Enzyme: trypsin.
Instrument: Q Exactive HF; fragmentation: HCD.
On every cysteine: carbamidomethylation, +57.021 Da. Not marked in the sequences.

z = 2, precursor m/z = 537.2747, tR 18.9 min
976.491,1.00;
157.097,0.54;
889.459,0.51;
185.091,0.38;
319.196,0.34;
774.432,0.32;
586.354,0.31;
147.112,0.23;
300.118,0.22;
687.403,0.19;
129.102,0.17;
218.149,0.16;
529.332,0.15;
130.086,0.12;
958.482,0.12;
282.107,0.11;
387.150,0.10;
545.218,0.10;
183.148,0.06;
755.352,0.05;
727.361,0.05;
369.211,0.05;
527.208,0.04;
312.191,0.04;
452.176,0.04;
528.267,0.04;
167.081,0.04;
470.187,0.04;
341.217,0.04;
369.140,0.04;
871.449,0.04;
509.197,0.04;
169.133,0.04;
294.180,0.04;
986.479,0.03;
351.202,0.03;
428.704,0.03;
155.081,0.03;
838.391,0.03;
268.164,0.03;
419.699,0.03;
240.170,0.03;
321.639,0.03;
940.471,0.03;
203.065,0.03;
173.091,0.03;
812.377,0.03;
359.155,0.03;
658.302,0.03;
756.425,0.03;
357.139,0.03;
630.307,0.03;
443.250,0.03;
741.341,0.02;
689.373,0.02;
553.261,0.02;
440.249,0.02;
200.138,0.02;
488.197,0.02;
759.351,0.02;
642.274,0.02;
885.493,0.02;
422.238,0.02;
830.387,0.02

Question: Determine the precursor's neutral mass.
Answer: 1072.535 Da, where the mass equals 2 times (m/z − 1.00728).

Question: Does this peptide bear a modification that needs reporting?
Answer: None to report.

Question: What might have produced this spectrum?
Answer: PSDSTGPITAK [0.99]

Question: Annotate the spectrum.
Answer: {"y(10)": 976.491, "a(2)": 157.097, "y(9)": 889.459, "b(2)": 185.091, "y(3)": 319.196, "y(8)": 774.432, "y(6)": 586.354, "y(1)": 147.112, "b(3)": 300.118, "y(7)": 687.403, "y(1)-H2O": 129.102, "y(2)": 218.149, "y(5)": 529.332, "y(1)-NH3": 130.086, "y(10)-H2O": 958.482, "b(3)-H2O": 282.107, "b(4)": 387.150, "b(6)": 545.218, "b(8)": 755.352, "a(8)": 727.361, "internal-TGPI": 369.211, "b(6)-H2O": 527.208, "internal-PIT": 312.191, "parent-H2O++": 528.267, "b(2)-H2O": 167.081, "b(5)-H2O": 470.187, "b(4)-H2O": 369.140, "y(9)-H2O": 871.449, "internal-PIT-H2O": 294.180, "internal-GP": 155.081, "b(9)-H2O": 838.391, "internal-GPI": 268.164, "internal-SD": 203.065, "internal-TA": 173.091, "a(4)": 359.155, "y(8)-H2O": 756.425, "y(2)-H2O": 200.138, "b(5)": 488.197, "b(7)": 642.274}

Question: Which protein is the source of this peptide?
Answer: Titin (Ttn, A2ASS6), residues 25396 to 25406.

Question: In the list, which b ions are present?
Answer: b2, b3, b4, b5, b6, b7 and b8.

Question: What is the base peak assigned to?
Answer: That peak, m/z 976.491, is y(10): the last 10 residues (SDSTGPITAK), charge 1+.